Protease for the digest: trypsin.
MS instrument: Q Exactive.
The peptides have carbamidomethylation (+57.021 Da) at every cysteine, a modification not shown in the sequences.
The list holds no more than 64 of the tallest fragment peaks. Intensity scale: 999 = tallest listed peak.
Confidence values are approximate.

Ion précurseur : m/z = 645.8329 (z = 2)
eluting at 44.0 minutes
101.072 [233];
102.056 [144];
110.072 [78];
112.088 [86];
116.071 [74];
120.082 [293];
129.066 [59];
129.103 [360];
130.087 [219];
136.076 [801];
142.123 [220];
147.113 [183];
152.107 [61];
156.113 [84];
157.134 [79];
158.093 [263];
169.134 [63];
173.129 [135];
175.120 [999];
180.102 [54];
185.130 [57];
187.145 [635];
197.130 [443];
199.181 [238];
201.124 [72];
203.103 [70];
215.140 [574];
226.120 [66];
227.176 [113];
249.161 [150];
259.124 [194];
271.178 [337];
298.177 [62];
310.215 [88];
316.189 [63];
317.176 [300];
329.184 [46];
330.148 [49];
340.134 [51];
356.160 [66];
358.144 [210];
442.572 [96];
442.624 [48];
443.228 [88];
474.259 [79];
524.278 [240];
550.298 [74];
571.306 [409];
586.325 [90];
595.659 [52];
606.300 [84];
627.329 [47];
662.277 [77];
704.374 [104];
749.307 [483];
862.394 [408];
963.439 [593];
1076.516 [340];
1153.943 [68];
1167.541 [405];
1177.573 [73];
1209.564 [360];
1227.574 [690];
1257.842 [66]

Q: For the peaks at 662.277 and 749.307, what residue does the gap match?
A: Measured gap 87.030 versus residue mass 87.032: a match to serine (S).

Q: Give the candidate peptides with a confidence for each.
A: LTLTLSERNDE
P(correct): 99%
Next best: -

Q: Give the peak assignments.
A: 102.06 = imm. E, 112.09 = imm. R-NH3, 187.15 = a_2, 197.13 = b_2-H2O, 215.14 = b_2, 298.18 = int. TLT-H2O, 310.22 = b_3-H2O, 316.19 = int. TLT, 662.28 = y_5, 749.31 = y_6, 862.39 = y_7, 963.44 = y_8, 1076.52 = y_9, 1177.57 = y_10

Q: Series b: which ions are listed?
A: b2.

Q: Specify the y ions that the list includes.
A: y5, y6, y7, y8, y9 and y10.